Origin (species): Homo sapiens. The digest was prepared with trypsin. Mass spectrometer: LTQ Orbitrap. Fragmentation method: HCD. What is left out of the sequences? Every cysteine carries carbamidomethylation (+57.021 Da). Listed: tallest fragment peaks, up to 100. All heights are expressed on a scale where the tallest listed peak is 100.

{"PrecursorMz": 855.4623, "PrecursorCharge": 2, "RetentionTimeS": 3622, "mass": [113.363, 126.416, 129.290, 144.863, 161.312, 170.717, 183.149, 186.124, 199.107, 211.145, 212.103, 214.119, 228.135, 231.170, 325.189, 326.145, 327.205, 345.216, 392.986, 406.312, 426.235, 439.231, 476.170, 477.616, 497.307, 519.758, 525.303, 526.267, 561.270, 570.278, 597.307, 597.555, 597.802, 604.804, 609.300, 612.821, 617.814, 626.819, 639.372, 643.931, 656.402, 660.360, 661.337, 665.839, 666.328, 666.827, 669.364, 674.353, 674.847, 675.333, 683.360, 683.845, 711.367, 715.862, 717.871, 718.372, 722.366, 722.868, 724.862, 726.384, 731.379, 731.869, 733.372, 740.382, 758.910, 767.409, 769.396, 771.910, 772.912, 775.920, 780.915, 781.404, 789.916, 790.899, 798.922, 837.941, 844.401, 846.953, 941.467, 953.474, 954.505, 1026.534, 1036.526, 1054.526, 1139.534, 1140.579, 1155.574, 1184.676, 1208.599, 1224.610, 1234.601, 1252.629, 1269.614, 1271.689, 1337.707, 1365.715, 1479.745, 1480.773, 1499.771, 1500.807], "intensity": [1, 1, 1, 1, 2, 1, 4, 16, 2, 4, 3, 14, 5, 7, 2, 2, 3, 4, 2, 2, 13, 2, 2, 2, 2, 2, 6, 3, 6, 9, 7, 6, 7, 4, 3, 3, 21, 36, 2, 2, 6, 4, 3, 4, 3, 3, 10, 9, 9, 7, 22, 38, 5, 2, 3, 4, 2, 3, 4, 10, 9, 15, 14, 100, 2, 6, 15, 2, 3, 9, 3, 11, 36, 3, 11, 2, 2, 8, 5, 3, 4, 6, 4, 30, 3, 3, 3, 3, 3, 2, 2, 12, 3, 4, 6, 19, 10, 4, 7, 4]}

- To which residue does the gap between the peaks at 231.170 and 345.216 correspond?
  With a residue mass of 114.043, asparagine (N) matches the gap of 114.046.

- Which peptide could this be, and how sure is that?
  LPNNSSRPSTPTINVL, 0.99

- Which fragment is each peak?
  183.149 is a2 | 186.124 is NV-28 internal | 199.107 is TP internal | 211.145 is b2 | 212.103 is PN internal | 214.119 is NV internal | 228.135 is IN internal | 231.170 is y2 | 325.189 is b3 | 326.145 is PNN internal | 327.205 is y3-18 | 345.216 is y3 | 426.235 is PTIN internal | 439.231 is b4 | 525.303 is PTINV internal | 526.267 is b5 | 617.814 is b12-18(2+) | 626.819 is b12(2+) | 639.372 is y6-17 | 656.402 is y6 | 674.353 is b13-18(2+) | 674.847 is b13-17(2+) | 683.360 is b13(2+) | 731.379 is b14-18(2+) | 731.869 is b14-17(2+) | 740.382 is b14(2+) | 769.396 is b7 | 780.915 is b15-18(2+) | 781.404 is b15-17(2+) | 789.916 is b15(2+) | 798.922 is y15(2+) | 846.953 is precursor-17(2+) | 953.474 is b9 | 1026.534 is a10 | 1036.526 is b10-18 | 1054.526 is b10 | 1184.676 is y11 | 1252.629 is b12 | 1271.689 is y12 | 1365.715 is b13 | 1479.745 is b14 | 1499.771 is y14

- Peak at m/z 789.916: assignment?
  m/z 789.916 represents b15(2+), namely the first 15 residues (LPNNSSRPSTPTINV), charge 2+.

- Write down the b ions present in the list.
  b2, b3, b4, b5, b7, b9, b10, b12, b13, b14 and b15.